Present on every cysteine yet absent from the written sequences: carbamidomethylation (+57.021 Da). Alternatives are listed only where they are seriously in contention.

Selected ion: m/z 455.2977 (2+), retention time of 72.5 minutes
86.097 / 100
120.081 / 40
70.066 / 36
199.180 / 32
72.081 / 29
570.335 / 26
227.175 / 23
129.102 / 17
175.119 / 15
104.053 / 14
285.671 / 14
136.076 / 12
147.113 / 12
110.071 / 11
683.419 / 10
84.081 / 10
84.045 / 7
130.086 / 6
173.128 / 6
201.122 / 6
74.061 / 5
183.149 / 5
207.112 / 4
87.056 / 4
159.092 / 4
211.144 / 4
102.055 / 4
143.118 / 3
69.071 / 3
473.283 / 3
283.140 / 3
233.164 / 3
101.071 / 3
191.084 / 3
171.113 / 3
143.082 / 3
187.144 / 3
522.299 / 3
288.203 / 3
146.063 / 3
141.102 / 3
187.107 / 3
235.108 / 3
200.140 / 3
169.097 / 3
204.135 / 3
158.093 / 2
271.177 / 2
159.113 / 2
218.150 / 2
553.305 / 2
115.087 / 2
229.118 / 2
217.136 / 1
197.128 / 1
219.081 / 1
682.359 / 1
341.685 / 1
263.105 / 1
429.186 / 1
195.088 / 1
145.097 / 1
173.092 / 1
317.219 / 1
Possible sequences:
#1 ILLPANLR [0.30]
#2 LILPANLR [0.30]
#3 ILLPANIR [0.30]
The sequence fits with Ile and with Leu.
Neutral mass: 908.581 Da
Assigned peaks (top candidate): 175.12 y1; 288.20 y2; 473.28 y4; 570.34 y5; 285.67 y5++; 683.42 y6; 227.18 b2; 158.09 y1-NH3; 271.18 y2-NH3; 553.31 y5-NH3; 199.18 a2; 141.10 int(PA-CO); 169.10 int(PA); 183.15 int(LP-CO); 211.14 int(LP); 283.14 int(PAN); 70.07 imm P; 86.10 imm L/I; 87.06 imm N

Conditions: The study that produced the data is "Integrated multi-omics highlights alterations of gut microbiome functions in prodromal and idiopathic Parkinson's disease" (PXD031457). The sample: organism: human gut metagenome; material: feces. Digestion was done with trypsin. The experiment used Q Exactive HF as its mass spectrometer.